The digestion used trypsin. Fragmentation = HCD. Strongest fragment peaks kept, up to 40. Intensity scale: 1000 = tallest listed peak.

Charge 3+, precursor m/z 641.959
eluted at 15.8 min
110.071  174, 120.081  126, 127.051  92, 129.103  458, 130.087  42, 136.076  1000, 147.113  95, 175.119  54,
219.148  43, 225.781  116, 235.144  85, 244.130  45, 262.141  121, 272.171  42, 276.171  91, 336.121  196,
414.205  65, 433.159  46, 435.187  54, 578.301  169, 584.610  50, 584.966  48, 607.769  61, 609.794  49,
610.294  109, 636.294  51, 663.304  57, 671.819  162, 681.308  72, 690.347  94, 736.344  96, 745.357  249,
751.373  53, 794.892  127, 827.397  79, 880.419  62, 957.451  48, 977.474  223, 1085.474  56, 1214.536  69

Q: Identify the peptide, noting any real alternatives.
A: GDYVFKEEEHNEGKDK
Match confidence: confident

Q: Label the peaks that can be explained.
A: Imm-Y = 136.08, y1-H2O = 129.10, y12^2+ = 745.36, b3 = 336.12, Imm-H = 110.07, y11^2+ = 671.82, y13^2+ = 794.89, Imm-F = 120.08, y2 = 262.14, y12-H2O^2+ = 736.34, y1 = 147.11, y6 = 690.35, internal FK = 276.17, y7 = 827.40, y10 = 1214.54, y7^2+ = 414.21, y10^2+ = 607.77, y11-NH3^2+ = 663.30, y9 = 1085.47, b4 = 435.19, precursor-NH3^3+ = 636.29, y2-H2O = 244.13, y1-NH3 = 130.09

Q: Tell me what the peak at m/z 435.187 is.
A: The m/z 435.187 peak is b4, meaning the first 4 residues (GDYV), charge 1+.

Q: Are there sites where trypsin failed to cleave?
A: n = 2; after K6 and K14.

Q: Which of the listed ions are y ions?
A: y1, y2, y6, y7, y9, y10, y11, y12 and y13.

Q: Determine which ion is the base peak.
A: Identity of m/z 136.076: Imm-Y - the immonium ion of tyrosine.